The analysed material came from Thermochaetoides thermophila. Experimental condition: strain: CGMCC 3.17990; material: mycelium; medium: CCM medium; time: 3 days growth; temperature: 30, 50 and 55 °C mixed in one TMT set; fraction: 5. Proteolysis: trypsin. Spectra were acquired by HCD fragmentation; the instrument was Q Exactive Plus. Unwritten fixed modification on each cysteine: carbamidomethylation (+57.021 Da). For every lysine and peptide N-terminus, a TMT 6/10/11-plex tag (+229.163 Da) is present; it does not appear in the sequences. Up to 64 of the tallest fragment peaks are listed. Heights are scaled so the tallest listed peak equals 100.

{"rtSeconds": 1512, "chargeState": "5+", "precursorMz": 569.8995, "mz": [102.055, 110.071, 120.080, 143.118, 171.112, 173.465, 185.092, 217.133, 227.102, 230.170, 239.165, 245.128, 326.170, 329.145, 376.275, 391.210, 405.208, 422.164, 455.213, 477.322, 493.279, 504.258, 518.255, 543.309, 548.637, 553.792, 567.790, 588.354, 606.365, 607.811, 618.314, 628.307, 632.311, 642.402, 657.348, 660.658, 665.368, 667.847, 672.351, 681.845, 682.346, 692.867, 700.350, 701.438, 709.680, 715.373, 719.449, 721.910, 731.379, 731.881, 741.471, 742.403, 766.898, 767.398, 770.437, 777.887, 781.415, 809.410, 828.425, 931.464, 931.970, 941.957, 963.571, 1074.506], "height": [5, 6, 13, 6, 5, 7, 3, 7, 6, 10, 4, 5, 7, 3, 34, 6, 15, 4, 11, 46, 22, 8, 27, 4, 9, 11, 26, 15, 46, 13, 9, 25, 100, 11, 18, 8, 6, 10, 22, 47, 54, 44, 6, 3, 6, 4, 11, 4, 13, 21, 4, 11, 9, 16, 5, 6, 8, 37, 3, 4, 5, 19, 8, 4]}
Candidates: {"NAQEHPEVEVVAVNDPFIETK, carrying a sodium ion in place of a proton (+21.982 Da) at an undetermined site": 0.90}
From protein: Glyceraldehyde-3-phosphate dehydrogenase (CTHT_0004880, G0RXZ8)
Location: 20-40
Neutral mass: 2844.461 Da
Peak annotations: y1 (376.275), y2 (477.322), y2 2+ (239.165), y3 (606.365), y4 (719.449), y6 (963.571), y8 2+ (607.811), y9 2+ (657.348), y10 2+ (692.867), y11 2+ (742.403), b3 (543.309), b4 (672.351), b5 (809.410), b5 2+ (405.208), b7 2+ (518.255), b8 2+ (567.790), b9 2+ (632.311), b10 2+ (681.845), b11 2+ (731.379), b12 2+ (766.898), b15 2+ (941.957), y3-H2O (588.354), y4-H2O (701.438), a5 (781.415), internal VA-CO (143.118), internal VA (171.112), internal PF-CO (217.133), internal PE (227.102), internal PF (245.128), internal PEV (326.170), internal AQE (329.145), internal AVND[+21.9819] (422.164), internal PEVE (455.213), imm. E (102.055), imm. H (110.071), imm. F (120.080), whole tag (230.170), b10 2+ isotope (682.346), b11 2+ isotope (731.881), b12 2+ isotope (767.398)